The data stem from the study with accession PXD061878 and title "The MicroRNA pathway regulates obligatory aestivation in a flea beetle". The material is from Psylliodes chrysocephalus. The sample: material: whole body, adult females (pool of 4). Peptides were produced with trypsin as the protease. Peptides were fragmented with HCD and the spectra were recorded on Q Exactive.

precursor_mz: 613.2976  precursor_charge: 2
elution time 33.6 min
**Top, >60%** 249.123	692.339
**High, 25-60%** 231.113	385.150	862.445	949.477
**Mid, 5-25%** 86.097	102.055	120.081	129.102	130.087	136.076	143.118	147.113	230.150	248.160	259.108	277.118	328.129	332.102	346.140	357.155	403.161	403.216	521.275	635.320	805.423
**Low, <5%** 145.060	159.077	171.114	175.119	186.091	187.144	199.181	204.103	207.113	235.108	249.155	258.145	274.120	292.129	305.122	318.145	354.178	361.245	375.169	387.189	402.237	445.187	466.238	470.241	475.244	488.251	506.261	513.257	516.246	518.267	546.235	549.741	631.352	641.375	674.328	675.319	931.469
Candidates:
  EFSGLGNC(cam)LTK [0.99]
Modifications: carbamidomethylation on C8
Calculated monoisotopic mass: 1224.5809 Da
Mass error: -0.2 ppm
Organism: Psylliodes chrysocephalus
Residues the ladder does not order: E1-F2
Annotated peaks: y6 = 692.339, a2 = 249.123, y9 = 949.477, y8 = 862.445, Imm-F = 120.081, Imm-L/I = 86.097, b4-H2O = 403.161, y2 = 248.160, b2 = 277.118, b2-H2O = 259.108, y1 = 147.113, y7 = 805.423, b3-H2O = 346.140, y5 = 635.320, y1-H2O = 129.102, y4 = 521.275, int. GNC(cam) = 332.102, y1-NH3 = 130.087, y7²⁺ = 403.216, int. GL-CO = 143.118, y2-H2O = 230.150, a1 = 102.055, y3 = 361.245, int. FSG = 292.129, int. SGL = 258.145, int. SG = 145.060, y9²⁺ = 475.244, y9-H2O = 931.469, b5-H2O = 516.246, int. GL = 171.114, int. FS = 235.108, int. FS-CO = 207.113, y6-NH3 = 675.319, y6-H2O = 674.328, y9-H2O²⁺ = 466.238, int. C(cam)LT = 375.169, int. LGNC(cam) = 445.187, int. C(cam)L = 274.120